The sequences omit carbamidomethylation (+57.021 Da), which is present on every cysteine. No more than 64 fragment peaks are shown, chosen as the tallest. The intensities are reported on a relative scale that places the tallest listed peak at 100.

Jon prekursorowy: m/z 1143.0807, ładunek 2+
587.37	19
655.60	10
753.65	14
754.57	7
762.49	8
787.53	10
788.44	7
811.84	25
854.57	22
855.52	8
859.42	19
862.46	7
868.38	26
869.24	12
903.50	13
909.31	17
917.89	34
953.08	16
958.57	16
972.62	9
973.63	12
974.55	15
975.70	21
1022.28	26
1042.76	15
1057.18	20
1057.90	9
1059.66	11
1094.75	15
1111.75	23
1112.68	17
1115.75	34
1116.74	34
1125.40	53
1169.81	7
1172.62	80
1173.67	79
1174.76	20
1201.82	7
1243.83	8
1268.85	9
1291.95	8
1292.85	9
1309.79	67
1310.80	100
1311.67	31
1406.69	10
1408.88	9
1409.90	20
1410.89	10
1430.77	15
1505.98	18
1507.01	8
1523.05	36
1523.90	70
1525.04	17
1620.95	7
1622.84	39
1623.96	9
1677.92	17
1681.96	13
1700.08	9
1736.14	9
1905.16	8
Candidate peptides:
  QHDVKGDVYQSLSQLPESVR - 90%
Elemental formula: C98H157N29O34
Error: +0.9 ppm
Bond coverage: 9 of 19
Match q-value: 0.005
Protein match: FeS assembly protein SufD (sufD, A0A0H3KFA1)
Species: Staphylococcus aureus
Annotation:
- y5, 587.37
- y10, 1115.75
- y11, 1243.83
- y12, 1406.69
- y13, 1505.98
- y13²⁺, 753.65
- y14, 1620.95
- y15, 1677.92
- y16²⁺, 903.50
- y17, 1905.16
- y17²⁺, 953.08
- b9, 1042.76
- b7-H2O, 762.49
- b8-NH3, 862.46
- b15-NH3, 1681.96
- y13 iso1, 1507.01

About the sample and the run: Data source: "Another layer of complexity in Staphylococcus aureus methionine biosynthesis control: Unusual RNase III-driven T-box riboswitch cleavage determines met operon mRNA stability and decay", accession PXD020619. Biological source: Staphylococcus aureus subsp. aureus str. Newman. Sample details: strain: Newman; material: cells; medium: chemically defined medium without methionine; treatment: methionine addition after methionine deprivation; dose: 10 mM methionine. Proteins were digested with trypsin. Fragment tolerance: 0.5 m/z.